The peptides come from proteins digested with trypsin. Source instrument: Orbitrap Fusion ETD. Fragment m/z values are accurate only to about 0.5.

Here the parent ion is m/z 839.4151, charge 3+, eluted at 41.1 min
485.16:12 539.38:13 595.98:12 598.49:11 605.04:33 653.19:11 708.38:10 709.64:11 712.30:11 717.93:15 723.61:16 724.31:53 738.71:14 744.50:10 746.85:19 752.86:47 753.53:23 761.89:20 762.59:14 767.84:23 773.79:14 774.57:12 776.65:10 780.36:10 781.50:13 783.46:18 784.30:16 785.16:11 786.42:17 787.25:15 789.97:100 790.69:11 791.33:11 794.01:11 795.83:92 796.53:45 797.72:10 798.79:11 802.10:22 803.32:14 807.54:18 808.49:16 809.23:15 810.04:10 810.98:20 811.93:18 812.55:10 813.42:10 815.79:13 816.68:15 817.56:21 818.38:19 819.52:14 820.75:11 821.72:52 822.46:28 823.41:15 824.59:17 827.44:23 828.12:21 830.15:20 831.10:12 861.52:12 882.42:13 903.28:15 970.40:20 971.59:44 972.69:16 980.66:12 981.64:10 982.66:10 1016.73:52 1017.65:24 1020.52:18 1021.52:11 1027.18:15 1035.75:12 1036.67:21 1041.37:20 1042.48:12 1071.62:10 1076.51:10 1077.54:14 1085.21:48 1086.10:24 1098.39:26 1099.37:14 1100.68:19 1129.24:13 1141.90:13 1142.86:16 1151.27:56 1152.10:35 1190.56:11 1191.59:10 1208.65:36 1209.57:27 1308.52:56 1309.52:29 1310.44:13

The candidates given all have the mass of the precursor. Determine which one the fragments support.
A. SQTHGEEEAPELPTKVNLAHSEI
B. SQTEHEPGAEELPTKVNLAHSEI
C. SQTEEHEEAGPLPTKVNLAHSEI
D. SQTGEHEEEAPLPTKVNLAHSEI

C
Ion matches (b and y): 16 for A, 19 for B, 24 for C and 19 for D.

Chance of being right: 99%
Identified fragments: 485.16: y4 | 598.49: b11(2+) | 605.04: y11(2+) | 712.30: b6 | 738.71: y14(2+) | 752.86: b21(3+) | 783.46: y7 | 795.83: b22(3+) | 882.42: y8 | 903.28: y17(2+) | 970.40: b8 | 971.59: y18(2+) | 1016.73: b19(2+) | 1041.37: b9 | 1042.48: b9 13C | 1085.21: b20(2+) | 1098.39: b10 | 1099.37: b10 13C | 1100.68: y20(2+) | 1151.27: y21(2+) | 1208.65: y11 | 1209.57: y11 13C | 1308.52: b12 | 1309.52: b12 13C